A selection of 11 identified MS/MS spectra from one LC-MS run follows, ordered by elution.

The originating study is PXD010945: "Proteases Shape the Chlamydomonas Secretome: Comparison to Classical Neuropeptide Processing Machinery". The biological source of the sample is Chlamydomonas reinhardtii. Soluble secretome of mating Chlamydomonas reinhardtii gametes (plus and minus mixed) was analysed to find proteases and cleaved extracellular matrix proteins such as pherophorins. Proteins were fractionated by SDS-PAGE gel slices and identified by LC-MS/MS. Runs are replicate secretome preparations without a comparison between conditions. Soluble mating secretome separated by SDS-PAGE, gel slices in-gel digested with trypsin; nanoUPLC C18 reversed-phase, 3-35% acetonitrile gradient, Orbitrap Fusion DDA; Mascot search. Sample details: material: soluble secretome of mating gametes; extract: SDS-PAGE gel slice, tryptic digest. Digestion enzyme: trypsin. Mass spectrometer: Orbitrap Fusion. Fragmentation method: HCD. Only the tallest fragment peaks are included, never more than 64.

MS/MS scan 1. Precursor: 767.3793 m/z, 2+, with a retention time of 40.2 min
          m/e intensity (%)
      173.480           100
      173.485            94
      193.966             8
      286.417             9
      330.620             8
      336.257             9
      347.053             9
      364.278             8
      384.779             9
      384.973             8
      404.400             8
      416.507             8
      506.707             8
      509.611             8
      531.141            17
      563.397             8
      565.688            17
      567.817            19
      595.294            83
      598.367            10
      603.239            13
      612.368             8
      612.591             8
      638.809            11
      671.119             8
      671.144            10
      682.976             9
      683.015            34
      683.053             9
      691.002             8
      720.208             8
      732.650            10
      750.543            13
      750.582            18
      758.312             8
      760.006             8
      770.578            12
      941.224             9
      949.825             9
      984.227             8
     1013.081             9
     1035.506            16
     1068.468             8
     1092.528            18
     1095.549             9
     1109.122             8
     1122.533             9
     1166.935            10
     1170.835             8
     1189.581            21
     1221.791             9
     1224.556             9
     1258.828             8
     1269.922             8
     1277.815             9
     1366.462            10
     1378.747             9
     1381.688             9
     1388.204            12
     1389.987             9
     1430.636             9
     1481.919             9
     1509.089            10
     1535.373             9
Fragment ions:
- y11, 1035.506
- y12, 1092.528
- y13, 1189.581
- y13²⁺, 595.294
- y14²⁺, 638.809
First choice: GLSSPGPSTSASSVGSR
Certainty: 0.90
Modified residues: none
Calculated monoisotopic mass: 1532.7431 Da
Mass error: +0.6 ppm
Share of listed intensity explained: 16%
Species: Chlamydomonas reinhardtii
Neutral mass: 1532.744 Da
Residues the ladder does not order: G1-S3, P7-R17

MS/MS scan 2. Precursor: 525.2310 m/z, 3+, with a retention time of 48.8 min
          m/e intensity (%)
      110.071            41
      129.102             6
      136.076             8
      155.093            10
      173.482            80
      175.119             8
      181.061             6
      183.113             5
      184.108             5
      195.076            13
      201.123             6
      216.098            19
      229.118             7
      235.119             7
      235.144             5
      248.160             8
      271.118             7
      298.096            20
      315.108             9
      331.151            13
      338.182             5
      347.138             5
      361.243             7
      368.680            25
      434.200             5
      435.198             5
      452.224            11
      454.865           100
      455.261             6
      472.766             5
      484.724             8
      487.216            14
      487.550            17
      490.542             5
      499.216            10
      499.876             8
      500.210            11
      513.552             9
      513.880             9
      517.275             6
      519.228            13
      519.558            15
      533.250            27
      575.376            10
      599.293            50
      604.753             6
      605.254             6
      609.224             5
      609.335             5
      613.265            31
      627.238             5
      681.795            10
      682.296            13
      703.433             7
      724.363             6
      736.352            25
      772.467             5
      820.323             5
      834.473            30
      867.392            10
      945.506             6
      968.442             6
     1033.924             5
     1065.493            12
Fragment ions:
- y1, 175.119
- y2, 338.182
- y3, 452.224
- y4, 599.293
- y5, 736.352
- y5²⁺, 368.680
- y6, 867.392
- y6²⁺, 434.200
- y7, 968.442
- y7²⁺, 484.724
- y8, 1065.493
- y8²⁺, 533.250
- y9²⁺, 613.265
- y10²⁺, 681.795
- y10³⁺, 454.865
- y11³⁺, 487.216
- y3-NH3, 435.198
- y9-NH3²⁺, 604.753
- b2-NH3, 195.076
- b3-H2O, 331.151
- b7-H2O, 820.323
- a2, 184.108
- parent-H2O³⁺, 519.228
- parent-NH3³⁺, 519.558
- int. PH, 235.119
- int. HC(+57.02), 298.096
- immonium H, 110.071
- immonium Y, 136.076
- y11³⁺+i, 487.550
- y9-NH3²⁺+i, 605.254
- y10²⁺+i, 682.296
First choice: NPHC(+57.02)PTMHFNYR
Certainty: 0.99
Modified residues: carbamidomethylation on C4
Calculated monoisotopic mass: 1572.6714 Da
Mass error: -0.2 ppm
Share of listed intensity explained: 61%
Species: Chlamydomonas reinhardtii
Neutral mass: 1572.671 Da
Residues the ladder does not order: none
Another precursor seems to contribute: SQMQTIITK [z=2] - b2 216.098, y2 248.160, b3 347.138, y3 361.243, y5 575.376, y6 703.433, y7 834.473

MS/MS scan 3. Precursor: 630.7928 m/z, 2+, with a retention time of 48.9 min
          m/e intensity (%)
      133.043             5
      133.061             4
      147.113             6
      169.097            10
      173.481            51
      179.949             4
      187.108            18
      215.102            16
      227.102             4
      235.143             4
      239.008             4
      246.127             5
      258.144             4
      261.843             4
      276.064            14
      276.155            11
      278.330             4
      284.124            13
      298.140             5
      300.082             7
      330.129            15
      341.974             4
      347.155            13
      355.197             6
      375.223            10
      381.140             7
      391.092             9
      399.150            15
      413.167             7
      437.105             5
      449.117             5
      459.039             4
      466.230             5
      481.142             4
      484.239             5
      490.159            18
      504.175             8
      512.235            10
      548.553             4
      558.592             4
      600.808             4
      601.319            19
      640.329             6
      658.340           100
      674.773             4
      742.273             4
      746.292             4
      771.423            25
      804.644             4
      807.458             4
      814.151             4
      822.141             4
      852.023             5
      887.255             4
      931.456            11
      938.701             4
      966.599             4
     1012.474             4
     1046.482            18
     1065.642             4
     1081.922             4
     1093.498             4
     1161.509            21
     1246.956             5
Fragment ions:
- y1, 147.113
- y2, 276.155
- y3, 375.223
- y5, 601.319
- y6, 658.340
- y7, 771.423
- y8, 931.456
- y8²⁺, 466.230
- y9, 1046.482
- y10, 1161.509
- b2, 215.102
- b3, 330.129
- b4, 490.159
- y2-H2O, 258.144
- y6-H2O, 640.329
- a2, 187.108
- int. PE, 227.102
- int. DC(+57.02), 276.064
- int. GPE, 284.124
- int. DDC(+57.02), 391.092
- int. DDC(+57.02)I, 504.175
- immonium C(cam), 133.043
First choice: VDDC(+57.02)IGPEVEK
Certainty: 0.99
Modified residues: carbamidomethylation on C4
Calculated monoisotopic mass: 1259.5704 Da
Mass error: +0.5 ppm
Share of listed intensity explained: 57%
Neutral mass: 1259.571 Da
Residues the ladder does not order: P7-E8

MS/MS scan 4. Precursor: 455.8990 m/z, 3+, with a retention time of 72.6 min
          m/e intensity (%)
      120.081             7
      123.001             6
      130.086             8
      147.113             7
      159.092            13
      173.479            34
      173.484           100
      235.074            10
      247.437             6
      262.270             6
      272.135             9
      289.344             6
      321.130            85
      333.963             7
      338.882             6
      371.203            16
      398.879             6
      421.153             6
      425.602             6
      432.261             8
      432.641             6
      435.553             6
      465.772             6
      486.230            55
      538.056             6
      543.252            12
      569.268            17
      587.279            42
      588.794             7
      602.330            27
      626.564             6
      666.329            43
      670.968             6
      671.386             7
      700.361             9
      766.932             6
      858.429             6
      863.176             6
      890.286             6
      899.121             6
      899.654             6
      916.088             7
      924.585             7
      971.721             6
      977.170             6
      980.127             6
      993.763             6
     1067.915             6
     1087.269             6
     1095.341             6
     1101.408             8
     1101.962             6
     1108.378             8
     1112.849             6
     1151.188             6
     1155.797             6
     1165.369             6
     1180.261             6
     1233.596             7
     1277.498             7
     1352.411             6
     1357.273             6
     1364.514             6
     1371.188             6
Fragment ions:
- y1, 147.113
- y3, 432.261
- y5, 666.329
- b2, 272.135
- b3, 371.203
- b4, 486.230
- b5, 587.279
- b6, 700.361
- y1-NH3, 130.086
- y5-CH4SO, 602.330
- b5-H2O, 569.268
- int. SM(+15.99)W, 421.153
- immonium W, 159.092
First choice: RDVDTLSM(+15.99)WVK
Certainty: 0.99
Modified residues: oxidation on M8
Calculated monoisotopic mass: 1364.6758 Da
Mass error: -0.5 ppm
Share of listed intensity explained: 33%
Neutral mass: 1364.675 Da
Residues the ladder does not order: R1-D2, S7-M8, W9-V10

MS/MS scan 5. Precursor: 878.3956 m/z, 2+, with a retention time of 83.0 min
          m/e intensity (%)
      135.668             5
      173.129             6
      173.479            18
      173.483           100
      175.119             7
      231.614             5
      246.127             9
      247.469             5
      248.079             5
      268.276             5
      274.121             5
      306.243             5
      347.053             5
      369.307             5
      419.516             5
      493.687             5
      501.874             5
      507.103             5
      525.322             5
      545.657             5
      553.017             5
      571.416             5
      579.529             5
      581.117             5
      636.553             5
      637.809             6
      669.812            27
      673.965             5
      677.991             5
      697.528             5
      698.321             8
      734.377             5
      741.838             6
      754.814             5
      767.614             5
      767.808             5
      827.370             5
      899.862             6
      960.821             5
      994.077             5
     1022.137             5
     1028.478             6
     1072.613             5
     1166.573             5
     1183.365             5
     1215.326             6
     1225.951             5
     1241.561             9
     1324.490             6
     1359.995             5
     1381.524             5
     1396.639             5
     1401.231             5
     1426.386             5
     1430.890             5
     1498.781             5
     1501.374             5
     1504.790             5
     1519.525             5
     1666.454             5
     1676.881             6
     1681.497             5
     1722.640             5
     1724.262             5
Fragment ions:
- y1, 175.119
- y11, 1241.561
- y12²⁺, 669.812
- y13²⁺, 698.321
- y14²⁺, 741.838
- b2, 274.121
- b9, 827.370
- y12-CH4SO²⁺, 637.809
- a2, 246.127
First choice: C(+57.02)LSGPPGASPFFM(+15.99)SER
Certainty: 0.90
Modified residues: carbamidomethylation on C1 and oxidation on M13
Calculated monoisotopic mass: 1754.7756 Da
Mass error: +0.6 ppm
Share of listed intensity explained: 17%
Species: Chlamydomonas reinhardtii
Neutral mass: 1754.777 Da
Residues the ladder does not order: C1-L2, P6-S9, P10-E15

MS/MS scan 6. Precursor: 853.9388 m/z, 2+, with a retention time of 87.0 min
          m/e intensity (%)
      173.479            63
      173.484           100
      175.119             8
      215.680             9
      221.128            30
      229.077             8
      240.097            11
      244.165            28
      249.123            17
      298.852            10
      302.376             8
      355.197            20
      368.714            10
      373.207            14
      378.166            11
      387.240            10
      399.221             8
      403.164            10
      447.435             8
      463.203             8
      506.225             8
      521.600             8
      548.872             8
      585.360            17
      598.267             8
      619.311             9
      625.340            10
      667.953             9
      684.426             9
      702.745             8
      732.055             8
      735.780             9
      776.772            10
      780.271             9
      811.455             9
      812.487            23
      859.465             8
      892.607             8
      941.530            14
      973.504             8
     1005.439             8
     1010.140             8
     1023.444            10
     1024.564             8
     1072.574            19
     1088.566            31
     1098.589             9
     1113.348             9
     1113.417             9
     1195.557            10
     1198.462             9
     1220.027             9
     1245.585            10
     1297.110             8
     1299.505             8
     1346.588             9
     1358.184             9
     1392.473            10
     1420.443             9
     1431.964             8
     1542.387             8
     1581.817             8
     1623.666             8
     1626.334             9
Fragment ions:
- y2, 244.165
- y3, 373.207
- y5, 585.360
- y6, 684.426
- y8, 812.487
- y9, 941.530
- y10, 1088.566
- b2, 249.123
- b3, 378.166
- b4, 506.225
- b5, 619.311
- b9, 1023.444
- y3-H2O, 355.197
- y10-CH4SO, 1024.564
- b9-H2O, 1005.439
- a2, 221.128
First choice: TFEQIM(+15.99)EGAVLVEPK
Certainty: 0.99
Modified residues: oxidation on M6
Calculated monoisotopic mass: 1705.8597 Da
Mass error: +2.0 ppm
Share of listed intensity explained: 31%
Neutral mass: 1705.863 Da
Residues the ladder does not order: T1-F2, G8-A9, L11-V12, P14-K15

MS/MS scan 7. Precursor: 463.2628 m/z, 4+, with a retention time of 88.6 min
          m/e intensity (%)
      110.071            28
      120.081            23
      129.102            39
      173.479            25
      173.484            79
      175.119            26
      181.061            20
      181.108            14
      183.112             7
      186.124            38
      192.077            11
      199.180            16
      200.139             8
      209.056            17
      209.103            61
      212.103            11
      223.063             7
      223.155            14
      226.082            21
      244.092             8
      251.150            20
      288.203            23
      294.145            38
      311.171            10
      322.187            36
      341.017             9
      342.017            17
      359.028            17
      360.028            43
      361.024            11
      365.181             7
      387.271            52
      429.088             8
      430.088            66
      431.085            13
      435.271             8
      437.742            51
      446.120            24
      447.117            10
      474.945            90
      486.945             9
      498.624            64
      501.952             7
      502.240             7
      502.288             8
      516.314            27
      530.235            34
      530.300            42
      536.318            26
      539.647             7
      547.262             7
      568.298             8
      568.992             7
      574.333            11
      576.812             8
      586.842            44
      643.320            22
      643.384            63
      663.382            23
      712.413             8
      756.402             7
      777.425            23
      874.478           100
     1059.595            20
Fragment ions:
- y1, 175.119
- y2, 288.203
- y3, 387.271
- y4, 516.314
- y5, 663.382
- y6, 777.425
- y7, 874.478
- y7²⁺, 437.742
- y9, 1059.595
- y9²⁺, 530.300
- y10²⁺, 586.842
- y11²⁺, 643.384
- y12³⁺, 474.945
- y13³⁺, 498.624
- y14³⁺, 536.318
- y15³⁺, 574.333
- b2, 244.092
- b2-H2O, 226.082
- b5-H2O, 547.262
- int. AH-CO, 181.108
- int. GK, 186.124
- int. AH, 209.103
- int. PN, 212.103
- int. HL-CO, 223.155
- int. HL, 251.150
- int. IAH, 322.187
- int. IAHL, 435.271
- immonium H, 110.071
- immonium F, 120.081
First choice: ENIAHLIGKPNFEVIR
Certainty: 0.99
Modified residues: none
Calculated monoisotopic mass: 1849.0210 Da
Mass error: +0.6 ppm
Share of listed intensity explained: 60%
Species: Chlamydomonas reinhardtii
Neutral mass: 1849.022 Da
Residues the ladder does not order: G8-K9

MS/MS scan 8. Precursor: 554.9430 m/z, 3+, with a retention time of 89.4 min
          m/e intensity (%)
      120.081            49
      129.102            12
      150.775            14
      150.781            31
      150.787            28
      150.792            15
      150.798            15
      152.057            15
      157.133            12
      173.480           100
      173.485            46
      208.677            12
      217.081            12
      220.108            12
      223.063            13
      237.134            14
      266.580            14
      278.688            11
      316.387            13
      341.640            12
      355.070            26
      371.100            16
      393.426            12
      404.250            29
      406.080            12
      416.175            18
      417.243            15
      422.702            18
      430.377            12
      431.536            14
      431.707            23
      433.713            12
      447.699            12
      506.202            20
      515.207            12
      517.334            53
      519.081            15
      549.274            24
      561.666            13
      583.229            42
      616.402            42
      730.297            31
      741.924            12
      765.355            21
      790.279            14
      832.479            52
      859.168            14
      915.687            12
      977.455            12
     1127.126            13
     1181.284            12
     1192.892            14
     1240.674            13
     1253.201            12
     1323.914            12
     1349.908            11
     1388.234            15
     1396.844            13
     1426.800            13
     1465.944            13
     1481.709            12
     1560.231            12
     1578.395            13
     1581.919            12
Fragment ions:
- y4, 404.250
- y5, 517.334
- y6, 616.402
- y8, 832.479
- b2, 237.134
- b5, 583.229
- b6, 730.297
- b7²⁺, 416.175
- y1-H2O, 129.102
- b9-H2O²⁺, 515.207
- immonium F, 120.081
First choice: VHDAC(+57.02)FTSEVLGSLK
Certainty: 0.99
Modified residues: carbamidomethylation on C5
Calculated monoisotopic mass: 1661.8083 Da
Mass error: -0.7 ppm
Share of listed intensity explained: 28%
Species: Chlamydomonas reinhardtii
Neutral mass: 1661.807 Da
Residues the ladder does not order: V1-H2, D3-C5, S8-E9, G12-K15

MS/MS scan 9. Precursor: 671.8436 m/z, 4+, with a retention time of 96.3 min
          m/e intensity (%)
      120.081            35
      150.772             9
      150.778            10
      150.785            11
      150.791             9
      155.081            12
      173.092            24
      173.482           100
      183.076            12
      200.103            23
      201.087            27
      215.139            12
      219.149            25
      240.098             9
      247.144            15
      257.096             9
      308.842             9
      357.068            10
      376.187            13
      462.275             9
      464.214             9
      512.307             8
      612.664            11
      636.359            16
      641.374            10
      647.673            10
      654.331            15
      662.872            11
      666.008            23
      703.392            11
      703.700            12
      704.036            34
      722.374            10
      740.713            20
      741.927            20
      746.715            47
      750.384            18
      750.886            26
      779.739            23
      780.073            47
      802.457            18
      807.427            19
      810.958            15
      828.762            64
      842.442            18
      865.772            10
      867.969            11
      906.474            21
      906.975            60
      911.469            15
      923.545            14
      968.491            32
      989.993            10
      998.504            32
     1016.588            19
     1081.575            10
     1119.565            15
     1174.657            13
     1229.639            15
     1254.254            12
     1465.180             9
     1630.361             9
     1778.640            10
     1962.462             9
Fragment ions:
- y5, 641.374
- y8, 923.545
- y8²⁺, 462.275
- y13²⁺, 741.927
- y15²⁺, 867.969
- y16³⁺, 612.664
- y17²⁺, 998.504
- y17³⁺, 666.008
- y18³⁺, 703.700
- y19²⁺, 1119.565
- y19³⁺, 746.715
- y20³⁺, 779.739
- y21³⁺, 828.762
- b2, 201.087
- y17-NH3²⁺, 989.993
- b2-H2O, 183.076
- a2, 173.092
- int. EFV, 376.187
- immonium F, 120.081
- y20³⁺+i, 780.073
First choice: AEFVEIC(+57.02)TDHGLEFIGPKPQQIR
Certainty: 0.90
Modified residues: carbamidomethylation on C7
Calculated monoisotopic mass: 2683.3428 Da
Mass error: +0.9 ppm
Share of listed intensity explained: 38%
Species: Chlamydomonas reinhardtii
Neutral mass: 2683.345 Da
Residues the ladder does not order: A1-E2, D9-H10, G11-I15, G16-K18, P19-R23
Another precursor seems to contribute: AQGAAIGDVFLGSAVINHDR [z=3] - b2 200.103, y5 654.331, y8 911.469, y9 968.491, y10 1081.575

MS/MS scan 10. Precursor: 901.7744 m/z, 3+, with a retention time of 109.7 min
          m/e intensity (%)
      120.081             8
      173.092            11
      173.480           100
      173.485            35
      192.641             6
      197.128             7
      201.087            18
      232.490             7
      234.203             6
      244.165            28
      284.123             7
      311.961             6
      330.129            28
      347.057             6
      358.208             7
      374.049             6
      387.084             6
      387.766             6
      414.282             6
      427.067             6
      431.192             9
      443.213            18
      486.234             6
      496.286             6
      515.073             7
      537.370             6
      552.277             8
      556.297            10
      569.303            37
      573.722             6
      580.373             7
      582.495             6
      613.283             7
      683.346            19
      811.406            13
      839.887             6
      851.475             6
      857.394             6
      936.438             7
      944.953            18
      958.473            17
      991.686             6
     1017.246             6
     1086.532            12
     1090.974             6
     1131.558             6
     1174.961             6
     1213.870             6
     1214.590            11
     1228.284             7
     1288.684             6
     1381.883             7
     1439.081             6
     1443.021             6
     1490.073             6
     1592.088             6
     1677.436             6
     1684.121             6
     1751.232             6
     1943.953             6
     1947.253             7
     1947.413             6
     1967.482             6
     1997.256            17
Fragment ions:
- y2, 244.165
- y3, 358.208
- y5, 569.303
- y6, 683.346
- y7, 811.406
- y8, 958.473
- y9, 1086.532
- y10, 1214.590
- y16²⁺, 944.953
- b2, 201.087
- b3, 330.129
- b4, 443.213
- b5, 556.297
- y5-NH3, 552.277
- y16-NH3²⁺, 936.438
- a2, 173.092
- int. PDA, 284.123
- int. PDAF, 431.192
- immonium F, 120.081
First choice: AEEILASTPDAFMLQQFQNPNNPK
Certainty: 0.99
Modified residues: none
Calculated monoisotopic mass: 2702.3010 Da
Mass error: +0.1 ppm
Share of listed intensity explained: 41%
Neutral mass: 2702.301 Da
Residues the ladder does not order: A1-E2, A6-T8, P9-L14, P20-N21, P23-K24

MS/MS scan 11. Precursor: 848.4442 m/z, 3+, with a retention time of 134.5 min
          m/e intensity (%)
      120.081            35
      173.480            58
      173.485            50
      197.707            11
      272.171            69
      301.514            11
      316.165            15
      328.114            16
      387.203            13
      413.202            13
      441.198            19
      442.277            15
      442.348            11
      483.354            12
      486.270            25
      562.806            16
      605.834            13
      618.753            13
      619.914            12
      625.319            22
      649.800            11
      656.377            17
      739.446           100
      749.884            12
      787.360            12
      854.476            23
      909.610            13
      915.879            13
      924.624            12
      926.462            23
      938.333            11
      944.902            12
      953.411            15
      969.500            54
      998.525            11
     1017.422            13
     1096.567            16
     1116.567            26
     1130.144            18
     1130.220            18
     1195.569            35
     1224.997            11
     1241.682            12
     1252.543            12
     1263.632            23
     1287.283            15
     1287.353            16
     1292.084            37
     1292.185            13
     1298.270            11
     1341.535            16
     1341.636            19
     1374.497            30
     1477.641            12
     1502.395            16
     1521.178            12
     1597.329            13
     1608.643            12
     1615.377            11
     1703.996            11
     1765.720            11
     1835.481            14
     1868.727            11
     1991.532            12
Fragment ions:
- y2, 272.171
- y4, 442.277
- y7, 739.446
- y8, 854.476
- y9, 969.500
- y10, 1116.567
- y11, 1263.632
- b5, 486.270
- b7, 656.377
- b11, 1096.567
- int. PFA, 316.165
- int. PDD, 328.114
- int. PFAA, 387.203
- int. DPSL, 413.202
- int. PDDI, 441.198
- int. PDDIIA, 625.319
- immonium F, 120.081
First choice: GLPFAAVPDDIIAFFDDPSLGIPR
Certainty: 0.90
Modified residues: none
Calculated monoisotopic mass: 2542.3108 Da
Mass error: -0.0 ppm
Share of listed intensity explained: 39%
Species: Chlamydomonas reinhardtii
Neutral mass: 2542.311 Da
Residues the ladder does not order: G1-A5, A6-V7, P8-I11, I12-A13, P18-L20, G21-I22, P23-R24